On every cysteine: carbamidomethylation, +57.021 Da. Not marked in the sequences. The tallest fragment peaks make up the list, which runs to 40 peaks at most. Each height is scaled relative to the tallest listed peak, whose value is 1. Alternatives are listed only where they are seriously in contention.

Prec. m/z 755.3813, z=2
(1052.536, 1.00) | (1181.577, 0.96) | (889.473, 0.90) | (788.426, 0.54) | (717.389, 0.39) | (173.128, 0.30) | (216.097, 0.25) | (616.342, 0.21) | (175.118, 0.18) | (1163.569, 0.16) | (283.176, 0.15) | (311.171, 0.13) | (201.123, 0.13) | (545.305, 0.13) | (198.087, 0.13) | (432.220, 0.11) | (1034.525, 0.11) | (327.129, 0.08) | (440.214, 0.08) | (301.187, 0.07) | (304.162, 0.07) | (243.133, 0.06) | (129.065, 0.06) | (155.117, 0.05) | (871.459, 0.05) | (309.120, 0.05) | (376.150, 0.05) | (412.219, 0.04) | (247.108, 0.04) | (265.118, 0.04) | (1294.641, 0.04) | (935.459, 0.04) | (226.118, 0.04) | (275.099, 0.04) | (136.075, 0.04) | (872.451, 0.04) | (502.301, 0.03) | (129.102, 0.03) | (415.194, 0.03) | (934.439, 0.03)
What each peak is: 175.118: y1 +R, 304.162: y2 +E, 432.220: y3 +Q, 545.305: y4 +L, 616.342: y5 +A, 717.389: y6 +T, 788.426: y7 +A, 889.473: y8 +T, 1052.536: y9 +Y, 1181.577: y10 +E, 129.065: b2 +GA, 216.097: b3 +S, 415.194: y3-17, 871.459: y8-18, 872.451: y8-17, 1034.525: y9-18, 1163.569: y10-18, 198.087: b3-18, 311.171: b4-18, 440.214: b5-18, 173.128: internal SI-28, 201.123: internal SI, 243.133: internal IE, 247.108: internal YT-18, 265.118: internal YT, 136.075: Imm-Y
Proposed peptide: GASIEYTATALQER (prob. 99%)
Chemical formula: C64H104N18O24
Theoretical neutral mass: 1508.7471 Da
Error: +0.6 ppm
Explained intensity: 89%
Taxon: Saccharomyces cerevisiae
Measured neutral mass: 1508.748 Da
Order not fixed by the main ion series: G1-A2

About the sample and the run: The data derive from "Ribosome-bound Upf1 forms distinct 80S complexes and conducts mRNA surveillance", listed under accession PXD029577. The sample was obtained from Saccharomyces cerevisiae. The study asks when and how the nonsense-mediated mRNA decay factors Upf1, Upf2 and Upf3 associate with ribosomes in yeast. FLAG-tagged wild-type and mutant Upf proteins were immunopurified with their bound ribosomes, and the input and immunopurified ribosome fractions were analysed by mass spectrometry. Biological triplicates of each strain were measured in technical triplicate. Protein cleavage by trypsin.